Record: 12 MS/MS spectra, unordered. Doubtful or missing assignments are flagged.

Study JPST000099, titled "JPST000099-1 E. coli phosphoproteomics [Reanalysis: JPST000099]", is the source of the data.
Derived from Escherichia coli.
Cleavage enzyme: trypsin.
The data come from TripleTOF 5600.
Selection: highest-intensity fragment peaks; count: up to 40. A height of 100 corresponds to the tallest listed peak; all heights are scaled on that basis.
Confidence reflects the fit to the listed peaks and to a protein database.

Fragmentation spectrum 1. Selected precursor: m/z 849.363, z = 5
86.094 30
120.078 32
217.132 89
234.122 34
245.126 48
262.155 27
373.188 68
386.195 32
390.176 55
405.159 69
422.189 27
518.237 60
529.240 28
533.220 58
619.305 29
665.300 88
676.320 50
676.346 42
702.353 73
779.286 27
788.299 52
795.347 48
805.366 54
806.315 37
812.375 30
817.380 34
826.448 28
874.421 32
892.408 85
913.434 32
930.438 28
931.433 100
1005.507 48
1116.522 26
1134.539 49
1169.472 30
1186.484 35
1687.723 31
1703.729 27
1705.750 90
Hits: {"NFQQFFGDDSPFC[Carbamidomethyl]QEGSPFQSSPFC[Carbamidomethyl]QGGQGGN[Deamidated]GGGQQQK": "90%"}
PTMs: carbamidomethylation on C13, carbamidomethylation on C25 and deamidation on N32
Intensity explained: 52%
Observed mass: 4241.779 Da
Residues the ladder does not order: N1-Q3, D8-S10, P11-S22, P23-G27, G28-Q29, G33-K39
Interpreted peaks: {"Imm-F": 120.08, "a2": 234.12, "internal PFQ": 373.19, "b3": 390.18, "internal PFC[Carbamidomethyl]": 405.16, "b4": 518.24, "internal PFC[Carbamidomethyl]Q": 533.22, "b5": 665.30, "y7": 702.35, "b6-NH3": 795.35, "b6": 812.38, "y8": 817.38, "y10": 931.43, "y12": 1116.52, "b10-NH3": 1169.47, "b10": 1186.48, "y32^2+": 1687.72, "y17": 1705.75}

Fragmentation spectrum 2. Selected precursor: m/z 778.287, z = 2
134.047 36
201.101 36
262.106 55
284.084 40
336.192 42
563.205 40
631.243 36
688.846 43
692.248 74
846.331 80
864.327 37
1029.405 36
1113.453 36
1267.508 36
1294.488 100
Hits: {"DDFANETADDAEAGD": "65%", "something else": "35%"}
Observed mass: 1554.559 Da
Interpreted peaks: {"y1": 134.05, "y3": 262.11, "b5": 563.21, "b6": 692.25, "b8-H2O": 846.33, "b8": 864.33, "b12": 1294.49}

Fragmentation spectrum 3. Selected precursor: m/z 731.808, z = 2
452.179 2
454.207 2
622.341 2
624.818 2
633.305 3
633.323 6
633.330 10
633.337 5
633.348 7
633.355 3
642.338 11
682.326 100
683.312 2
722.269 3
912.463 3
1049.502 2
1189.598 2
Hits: no reliable match
Observed mass: 1461.601 Da

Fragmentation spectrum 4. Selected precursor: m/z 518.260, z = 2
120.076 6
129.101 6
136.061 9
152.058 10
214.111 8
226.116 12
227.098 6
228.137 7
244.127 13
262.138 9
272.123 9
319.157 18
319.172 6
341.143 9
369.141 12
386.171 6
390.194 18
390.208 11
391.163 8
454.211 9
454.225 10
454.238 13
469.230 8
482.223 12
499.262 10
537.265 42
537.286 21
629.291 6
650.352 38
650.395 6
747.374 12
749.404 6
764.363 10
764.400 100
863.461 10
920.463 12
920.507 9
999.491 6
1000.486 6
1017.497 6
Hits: {"N[Deamidated]GVNLFAGDK": "90%"}
PTMs: deamidation on N1
Intensity explained: 60%
Observed mass: 1034.505 Da
Residues the ladder does not order: N1-G2, D9-K10
Interpreted peaks: {"y1-H2O": 129.10, "a3": 244.13, "y2": 262.14, "b3": 272.12, "y3": 319.16, "b4-NH3": 369.14, "b4": 386.17, "y4": 390.19, "internal FAGD": 391.16, "b5-NH3": 482.22, "y5": 537.27, "b6-NH3": 629.29, "y6": 650.35, "y7-NH3": 747.37, "y7": 764.40, "y8": 863.46}

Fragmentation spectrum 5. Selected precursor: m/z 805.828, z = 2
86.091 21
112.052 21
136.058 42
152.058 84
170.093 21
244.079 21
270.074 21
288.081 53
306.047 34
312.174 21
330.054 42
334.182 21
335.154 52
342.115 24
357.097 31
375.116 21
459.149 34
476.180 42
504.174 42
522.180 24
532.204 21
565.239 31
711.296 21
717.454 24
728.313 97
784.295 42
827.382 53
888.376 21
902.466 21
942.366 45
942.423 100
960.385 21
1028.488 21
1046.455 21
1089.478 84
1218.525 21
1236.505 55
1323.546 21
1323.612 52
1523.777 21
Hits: {"[Carbamidomethyl]-DDSFFDVYTEC[Carbamidomethyl]R": "75%", "something else": "25%"}
Observed mass: 1609.641 Da
Interpreted peaks: {"b2-H2O": 270.07, "b2": 288.08, "y2": 335.15, "b3-H2O": 357.10, "b3": 375.12, "b4-H2O": 504.17, "b4": 522.18, "y4": 565.24, "y11-NH3^2+": 711.30, "y5": 728.31, "y6": 827.38, "y8": 1089.48, "y9-H2O": 1218.53, "y10": 1323.55}

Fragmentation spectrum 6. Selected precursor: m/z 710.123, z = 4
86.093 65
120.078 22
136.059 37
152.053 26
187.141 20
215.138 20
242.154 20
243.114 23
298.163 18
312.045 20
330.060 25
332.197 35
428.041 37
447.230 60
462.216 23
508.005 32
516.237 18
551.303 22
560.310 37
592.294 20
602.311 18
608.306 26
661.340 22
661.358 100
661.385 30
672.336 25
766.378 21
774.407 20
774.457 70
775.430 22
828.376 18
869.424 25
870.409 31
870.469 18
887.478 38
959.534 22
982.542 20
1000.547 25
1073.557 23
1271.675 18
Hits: {"LTTLQDNTITTSLQYANGQITLN[Deamidated]GQK": "90%"}
PTMs: deamidation on N23
Intensity explained: 47%
Observed mass: 2836.463 Da
Residues the ladder does not order: L1-T2, T3-I9, T10-A16, G18-Q19, G24-K26
Interpreted peaks: {"a2": 187.14, "b2": 215.14, "internal ANG": 243.11, "y3": 332.20, "y4": 447.23, "y5": 560.31, "y6": 661.36, "y14-NH3^2+": 766.38, "y7": 774.46, "b8-H2O": 869.42, "b8-NH3": 870.41, "y9": 959.53, "b9-H2O": 982.54, "b9": 1000.55, "y10": 1073.56, "b12-H2O": 1271.68}

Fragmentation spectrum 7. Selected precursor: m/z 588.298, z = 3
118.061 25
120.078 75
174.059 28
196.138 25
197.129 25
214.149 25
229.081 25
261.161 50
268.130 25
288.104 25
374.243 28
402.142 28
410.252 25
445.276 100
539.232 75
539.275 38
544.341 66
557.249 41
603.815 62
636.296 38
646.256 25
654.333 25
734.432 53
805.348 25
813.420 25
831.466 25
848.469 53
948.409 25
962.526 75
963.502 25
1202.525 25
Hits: {"QLAEDPFNNW[Trp->Kynurenin]VALNK": "40%", "something else": "60%"}
Observed mass: 1761.872 Da
Interpreted peaks: {"y3": 374.24, "y4": 445.28, "y5": 544.34, "b5": 557.25, "y10^2+": 603.82, "b6-H2O": 636.30, "y6": 734.43, "y7": 848.47, "b10-NH3": 1202.53}

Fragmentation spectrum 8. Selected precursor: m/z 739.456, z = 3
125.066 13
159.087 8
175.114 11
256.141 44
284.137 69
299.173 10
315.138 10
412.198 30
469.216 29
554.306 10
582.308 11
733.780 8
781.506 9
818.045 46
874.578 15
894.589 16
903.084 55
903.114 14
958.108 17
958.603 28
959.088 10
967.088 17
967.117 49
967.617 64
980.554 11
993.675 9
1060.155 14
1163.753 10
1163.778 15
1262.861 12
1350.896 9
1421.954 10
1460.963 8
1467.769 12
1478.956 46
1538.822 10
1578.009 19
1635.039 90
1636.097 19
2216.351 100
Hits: {"PWQGIGVGAAVGLVLGLLLARR": "90%"}
PTMs: none
Intensity explained: 76%
Observed mass: 2215.346 Da
Residues the ladder does not order: A10-R22
Interpreted peaks: {"a2": 256.14, "b2": 284.14, "internal QGI": 299.17, "b3": 412.20, "b4": 469.22, "a5": 554.31, "b5": 582.31, "parent-NH3^3+": 733.78, "y7-NH3": 781.51, "y18^2+": 874.58, "y8-NH3": 894.59, "y19^2+": 903.08, "y20-NH3^2+": 958.60, "y20^2+": 967.12, "y20^2+ 13C": 967.62, "y9-NH3": 993.68, "y21^2+": 1060.16, "y11-NH3": 1163.75, "y13": 1350.90, "y14": 1421.95, "y15": 1478.96, "y16": 1578.01, "y17": 1635.04, "parent": 2216.35}

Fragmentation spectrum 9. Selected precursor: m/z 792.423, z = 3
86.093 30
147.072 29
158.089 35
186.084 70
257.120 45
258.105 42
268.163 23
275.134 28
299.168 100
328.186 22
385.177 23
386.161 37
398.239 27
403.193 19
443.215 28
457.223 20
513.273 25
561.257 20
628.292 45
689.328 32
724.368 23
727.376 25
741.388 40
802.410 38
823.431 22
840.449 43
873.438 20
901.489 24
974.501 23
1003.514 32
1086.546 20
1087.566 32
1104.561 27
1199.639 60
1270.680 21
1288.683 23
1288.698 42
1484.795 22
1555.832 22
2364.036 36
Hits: {"[Carbamidomethyl]-GALVDDIVYTIALTAIQSAQQQ": "65%", "something else": "35%"}
Observed mass: 2374.247 Da
Interpreted peaks: {"b2": 186.08, "y2-NH3": 258.11, "y2": 275.13, "b3": 299.17, "internal LVD": 328.19, "y3-NH3": 386.16, "b4": 398.24, "y3": 403.19, "internal LVDD": 443.22, "b5": 513.27, "y5": 561.26, "b6": 628.29, "y6": 689.33, "b7": 741.39, "y7": 802.41, "b8": 840.45, "y8": 873.44, "y9": 974.50, "b9": 1003.51, "b10-H2O": 1086.55, "y10": 1087.57, "b10": 1104.56, "b11-H2O": 1199.64, "b12-H2O": 1270.68, "b12": 1288.68, "b14-H2O": 1484.80, "b15-H2O": 1555.83}

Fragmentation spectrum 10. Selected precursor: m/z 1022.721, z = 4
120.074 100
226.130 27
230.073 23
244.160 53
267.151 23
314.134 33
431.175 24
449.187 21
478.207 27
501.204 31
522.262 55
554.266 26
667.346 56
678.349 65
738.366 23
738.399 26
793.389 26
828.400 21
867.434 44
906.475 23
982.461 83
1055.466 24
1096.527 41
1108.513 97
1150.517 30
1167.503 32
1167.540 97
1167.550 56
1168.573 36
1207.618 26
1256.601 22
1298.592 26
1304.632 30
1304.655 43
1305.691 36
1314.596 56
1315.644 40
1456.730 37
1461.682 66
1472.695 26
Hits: {"NPQVDIAEDNAFFPSEYS[Phospho]LSQYTSPVSDLDGVDYPK": "25%", "NPQVDIAEDNAFFPSEY[Phospho]SLSQYTSPVSDLDGVDYPK": "20%", "NPQVDIAEDNAFFPS[Phospho]EYSLSQYTSPVSDLDGVDYPK": "20%", "NPQVDIAEDNAFFPSEYSLS[Phospho]QYTSPVSDLDGVDYPK": "15%", "something else": "20%"}
Observed mass: 4086.855 Da
Interpreted peaks (first sequence): {"y4": 522.26, "b5": 554.27, "b6": 667.35, "y6": 678.35, "b7": 738.37, "y7": 793.39, "y15^2+": 828.40, "b8": 867.43, "y8": 906.48, "b9": 982.46, "y10": 1108.51, "b11-NH3": 1150.52, "b11": 1167.54, "y12": 1304.63, "b12": 1314.60, "b13": 1461.68}

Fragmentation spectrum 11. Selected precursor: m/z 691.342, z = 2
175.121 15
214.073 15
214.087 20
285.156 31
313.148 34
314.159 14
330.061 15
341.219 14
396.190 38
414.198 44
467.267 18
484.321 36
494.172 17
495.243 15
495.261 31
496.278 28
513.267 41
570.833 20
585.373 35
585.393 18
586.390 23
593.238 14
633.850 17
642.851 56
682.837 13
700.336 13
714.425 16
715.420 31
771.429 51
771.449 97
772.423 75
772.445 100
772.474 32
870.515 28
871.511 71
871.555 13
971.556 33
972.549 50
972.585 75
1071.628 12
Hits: {"SGS[Phospho]VTVGETPVIR": "80%", "S[Phospho]GSVTVGETPVIR": "20%"}
Observed mass: 1380.669 Da
Interpreted peaks (first sequence): {"y1": 175.12, "b4-H3PO4": 313.15, "b5-H3PO4": 414.20, "y4": 484.32, "b5-H2O": 494.17, "b6-H3PO4": 513.27, "y5": 585.37, "b6-H2O": 593.24, "parent-NH3^2+": 682.84, "y6": 714.43, "y7": 771.43, "y8": 870.52, "y9": 971.56}

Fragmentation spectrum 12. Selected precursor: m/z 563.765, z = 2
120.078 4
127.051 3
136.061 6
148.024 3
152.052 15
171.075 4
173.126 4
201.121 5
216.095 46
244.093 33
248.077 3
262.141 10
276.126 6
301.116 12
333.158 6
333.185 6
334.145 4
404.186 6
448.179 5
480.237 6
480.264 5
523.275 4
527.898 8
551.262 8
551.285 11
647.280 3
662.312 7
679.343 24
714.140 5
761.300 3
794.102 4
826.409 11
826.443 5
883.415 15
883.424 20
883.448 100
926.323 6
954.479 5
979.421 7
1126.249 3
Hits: {"[Carbamidomethyl]-DAGFQAFADK": "90%"}
PTMs: carbamidomethylation on the N-terminus
Intensity explained: 46%
Observed mass: 1125.515 Da
Residues the ladder does not order: F7-A8, D9-K10
Interpreted peaks: {"Imm-F": 120.08, "a2": 216.10, "b2": 244.09, "y2": 262.14, "b3": 301.12, "internal GFQ": 333.16, "b4": 448.18, "y4": 480.24, "y5": 551.29, "b6": 647.28, "y6-NH3": 662.31, "y6": 679.34, "y7": 826.41, "y8": 883.42, "y9": 954.48}